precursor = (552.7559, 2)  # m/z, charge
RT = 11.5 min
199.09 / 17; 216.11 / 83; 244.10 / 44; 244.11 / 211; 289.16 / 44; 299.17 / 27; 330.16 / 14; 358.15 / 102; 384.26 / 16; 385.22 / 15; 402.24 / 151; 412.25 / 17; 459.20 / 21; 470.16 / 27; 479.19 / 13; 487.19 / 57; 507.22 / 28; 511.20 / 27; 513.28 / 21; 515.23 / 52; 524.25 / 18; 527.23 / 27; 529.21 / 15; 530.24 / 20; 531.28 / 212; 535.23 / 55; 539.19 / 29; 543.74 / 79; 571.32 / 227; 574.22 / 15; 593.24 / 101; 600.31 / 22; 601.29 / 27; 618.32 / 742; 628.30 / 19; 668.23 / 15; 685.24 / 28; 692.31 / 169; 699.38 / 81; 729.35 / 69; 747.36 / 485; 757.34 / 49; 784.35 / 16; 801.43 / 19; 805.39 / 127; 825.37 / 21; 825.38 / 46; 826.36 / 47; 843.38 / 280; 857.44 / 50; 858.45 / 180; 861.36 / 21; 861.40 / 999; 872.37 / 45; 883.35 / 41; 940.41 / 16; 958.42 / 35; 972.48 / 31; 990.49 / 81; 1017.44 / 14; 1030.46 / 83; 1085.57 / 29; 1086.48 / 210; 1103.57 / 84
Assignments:
216.11: a2
244.11: b2
289.16: y2
330.16: a3
358.15: b3
385.22: y3-NH3
402.24: y3
459.20: a4
470.16: b4-NH3
487.19: b4
513.28: y4-H2O
524.25: y8 2+
531.28: y4
543.74: parent-H2O 2+
574.22: b5
600.31: y5-H2O
601.29: y5-NH3
618.32: y5
729.35: y6-H2O
747.36: y6
843.38: y7-H2O
861.40: y7
1030.46: y8-NH3
Peptide: GWNESELNR [99%]
Molecular formula: C46H69N15O17
Precursor mass error: -2.1 ppm
Bond coverage: 7 of 8
Protein match: PA14 domain-containing protein (Amuc_1246, B2URI6)
Order not shown by the fragments: N8-R9

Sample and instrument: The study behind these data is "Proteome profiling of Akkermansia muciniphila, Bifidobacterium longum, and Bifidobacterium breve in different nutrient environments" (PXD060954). Sample organism: Akkermansia muciniphila ATCC BAA-835. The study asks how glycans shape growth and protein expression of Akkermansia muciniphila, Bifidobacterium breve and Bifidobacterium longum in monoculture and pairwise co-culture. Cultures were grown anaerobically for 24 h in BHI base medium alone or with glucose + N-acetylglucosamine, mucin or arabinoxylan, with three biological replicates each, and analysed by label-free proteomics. Recorded for this sample: strain: ATCC BAA-835; treatment: monoculture; medium: BHI base medium; material: cell pellet; time: 24 h. enzyme=trypsin. Acquisition instrument: timsTOF Pro.